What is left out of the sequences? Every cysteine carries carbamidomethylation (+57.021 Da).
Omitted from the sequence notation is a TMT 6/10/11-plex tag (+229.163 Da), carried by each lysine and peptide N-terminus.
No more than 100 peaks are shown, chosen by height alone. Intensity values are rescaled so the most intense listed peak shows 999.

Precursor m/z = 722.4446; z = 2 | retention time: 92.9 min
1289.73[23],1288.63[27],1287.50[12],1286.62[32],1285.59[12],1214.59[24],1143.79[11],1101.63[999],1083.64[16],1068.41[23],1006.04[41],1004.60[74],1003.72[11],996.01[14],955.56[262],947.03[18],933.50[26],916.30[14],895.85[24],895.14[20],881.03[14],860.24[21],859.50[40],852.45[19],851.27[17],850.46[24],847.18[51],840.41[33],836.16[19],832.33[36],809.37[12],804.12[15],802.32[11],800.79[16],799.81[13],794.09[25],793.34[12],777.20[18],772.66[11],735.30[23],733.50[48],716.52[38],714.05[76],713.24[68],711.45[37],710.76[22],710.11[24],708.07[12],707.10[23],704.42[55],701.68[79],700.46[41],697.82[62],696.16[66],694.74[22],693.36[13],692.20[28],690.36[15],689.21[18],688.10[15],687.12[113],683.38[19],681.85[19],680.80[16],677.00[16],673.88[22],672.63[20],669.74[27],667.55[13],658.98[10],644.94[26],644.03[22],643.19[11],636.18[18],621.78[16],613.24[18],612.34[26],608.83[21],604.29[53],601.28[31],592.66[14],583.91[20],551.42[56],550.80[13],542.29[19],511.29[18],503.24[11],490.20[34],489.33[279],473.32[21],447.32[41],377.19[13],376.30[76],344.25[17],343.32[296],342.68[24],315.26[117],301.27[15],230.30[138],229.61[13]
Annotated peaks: 376.30 y1 | 489.33 y2 | 604.29 y3 | 733.50 y4 | 933.50 y6 | 1004.60 y7 | 1101.63 y8 | 551.42 y8++ | 343.32 b1 | 612.34 b4 | 711.45 b5 | 840.41 b6 | 955.56 b7 | 315.26 a1 | 377.19 y1 13C | 490.20 y2 13C
Best candidate: IPATVEDLK (0.99)
Modifications: only the fixed ones
Calculated monoisotopic mass: 1442.8750 Da
Explained intensity: 52%
Cleavages seen: 8 of 8
Source protein: Zinc finger MYM-type protein 2 (Zmym2, Q9CU65)
Protein positions: 929-937
Order taken from the database: none

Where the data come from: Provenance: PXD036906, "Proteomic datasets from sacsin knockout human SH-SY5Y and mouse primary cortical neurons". The sample was taken from Mus musculus. Enzyme: trypsin. Fragmentation by CID. Fragment m/z values are accurate only to about 0.5.